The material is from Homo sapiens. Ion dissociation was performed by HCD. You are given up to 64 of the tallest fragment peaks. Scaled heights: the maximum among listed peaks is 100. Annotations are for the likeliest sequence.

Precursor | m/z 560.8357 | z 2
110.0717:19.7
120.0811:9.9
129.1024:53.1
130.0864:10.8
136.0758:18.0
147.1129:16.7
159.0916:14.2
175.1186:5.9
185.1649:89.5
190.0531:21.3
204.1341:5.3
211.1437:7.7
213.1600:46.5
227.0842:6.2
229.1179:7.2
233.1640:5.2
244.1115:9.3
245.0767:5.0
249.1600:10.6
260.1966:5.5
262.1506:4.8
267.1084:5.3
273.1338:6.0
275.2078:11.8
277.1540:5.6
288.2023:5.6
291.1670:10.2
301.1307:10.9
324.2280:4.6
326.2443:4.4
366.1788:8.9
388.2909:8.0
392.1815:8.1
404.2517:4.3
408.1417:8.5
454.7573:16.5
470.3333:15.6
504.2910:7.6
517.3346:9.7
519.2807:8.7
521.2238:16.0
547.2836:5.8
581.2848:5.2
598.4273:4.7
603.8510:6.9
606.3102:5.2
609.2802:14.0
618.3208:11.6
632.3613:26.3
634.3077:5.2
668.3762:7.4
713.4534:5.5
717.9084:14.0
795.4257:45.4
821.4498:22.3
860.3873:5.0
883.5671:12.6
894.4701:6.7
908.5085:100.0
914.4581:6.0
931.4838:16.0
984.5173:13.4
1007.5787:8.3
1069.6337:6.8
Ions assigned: 129.1024 [y1-H2O] | 130.0864 [y1-NH3] | 136.0758 [Y immonium] | 147.1129 [y1] | 185.1649 [a2] | 213.1600 [b2] | 245.0767 [internal N[Deamidated]E] | 249.1600 [internal IY-CO] | 260.1966 [y2] | 277.1540 [internal IY] | 326.2443 [b3] | 388.2909 [y3] | 392.1815 [internal IYN[Deamidated]] | 408.1417 [internal YN[Deamidated]E] | 454.7573 [y7^2+] | 504.2910 [y8^2+] | 517.3346 [y4] | 521.2238 [internal IYN[Deamidated]E] | 632.3613 [y5] | 795.4257 [y6] | 908.5085 [y7] | 1007.5787 [y8]
Match: LVIYN[Deamidated]EKLK
Assignment confidence: secure
PTMs: deamidation on N5 | Molecular formula: C53H89N11O15 | Monoisotopic mass: 1119.6540 Da | Share of listed intensity explained: 58% | Bond coverage: 8 of 8 | Neutral mass: 1119.657 Da | Order not fixed by the main ion series: none